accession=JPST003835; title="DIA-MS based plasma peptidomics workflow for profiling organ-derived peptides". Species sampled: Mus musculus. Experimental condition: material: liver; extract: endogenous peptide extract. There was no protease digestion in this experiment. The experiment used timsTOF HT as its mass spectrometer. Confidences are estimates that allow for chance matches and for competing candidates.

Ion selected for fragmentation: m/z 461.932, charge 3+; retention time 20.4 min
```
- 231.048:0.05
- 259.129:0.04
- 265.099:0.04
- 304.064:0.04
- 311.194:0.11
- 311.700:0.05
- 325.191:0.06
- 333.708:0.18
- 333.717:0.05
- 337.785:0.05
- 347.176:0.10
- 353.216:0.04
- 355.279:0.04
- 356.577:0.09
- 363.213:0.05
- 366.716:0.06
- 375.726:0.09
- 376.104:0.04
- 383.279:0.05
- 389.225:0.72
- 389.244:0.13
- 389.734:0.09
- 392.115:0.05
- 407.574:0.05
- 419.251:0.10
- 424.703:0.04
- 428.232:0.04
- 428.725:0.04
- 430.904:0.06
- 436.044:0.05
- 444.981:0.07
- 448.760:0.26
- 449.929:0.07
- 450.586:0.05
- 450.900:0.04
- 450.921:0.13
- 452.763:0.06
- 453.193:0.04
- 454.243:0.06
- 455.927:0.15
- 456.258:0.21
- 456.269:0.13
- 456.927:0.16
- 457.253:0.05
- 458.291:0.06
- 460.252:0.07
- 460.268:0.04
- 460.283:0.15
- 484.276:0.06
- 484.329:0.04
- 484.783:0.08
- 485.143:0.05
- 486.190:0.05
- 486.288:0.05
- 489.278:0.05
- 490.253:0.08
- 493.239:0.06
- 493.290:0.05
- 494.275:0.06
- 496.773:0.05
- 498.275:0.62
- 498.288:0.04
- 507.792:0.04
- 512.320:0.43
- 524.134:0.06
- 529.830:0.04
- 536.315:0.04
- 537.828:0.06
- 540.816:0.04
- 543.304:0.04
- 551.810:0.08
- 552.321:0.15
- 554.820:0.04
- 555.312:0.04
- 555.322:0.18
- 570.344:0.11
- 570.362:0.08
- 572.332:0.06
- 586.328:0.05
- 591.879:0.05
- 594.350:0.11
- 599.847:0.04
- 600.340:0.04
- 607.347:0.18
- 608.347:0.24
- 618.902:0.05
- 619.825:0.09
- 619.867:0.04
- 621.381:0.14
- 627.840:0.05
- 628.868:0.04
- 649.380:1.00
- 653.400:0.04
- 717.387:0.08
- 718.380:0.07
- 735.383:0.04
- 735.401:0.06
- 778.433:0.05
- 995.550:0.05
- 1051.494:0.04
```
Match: LRLEHQFALKE
Confidence: almost certain
Modified residues: none
Explained intensity: 45%
Bond coverage: 7 of 10
From protein: Lysosomal alpha-mannosidase (Man2b1, O09159)
Location: 916-926
Taxon: Mus musculus
Observed mass: 1382.774 Da
Residues whose order the peaks leave open: L1-L3, K10-E11
Interpreted peaks:
mz,ion
259.129,y2-NH3
325.191,b5++
347.176,QFA internal
355.279,a3
383.279,b3
389.225,b6++
389.244,y3
454.243,b7-NH3++
455.927,precursor-H2O+++
456.258,precursor-NH3+++
460.283,y4
484.329,a4
489.278,b8-H2O++
498.275,b8++
512.320,b4
554.820,b9++
607.347,y5
621.381,a5
649.380,b5
717.387,y6-H2O
718.380,y6-NH3
735.401,y6
995.550,b8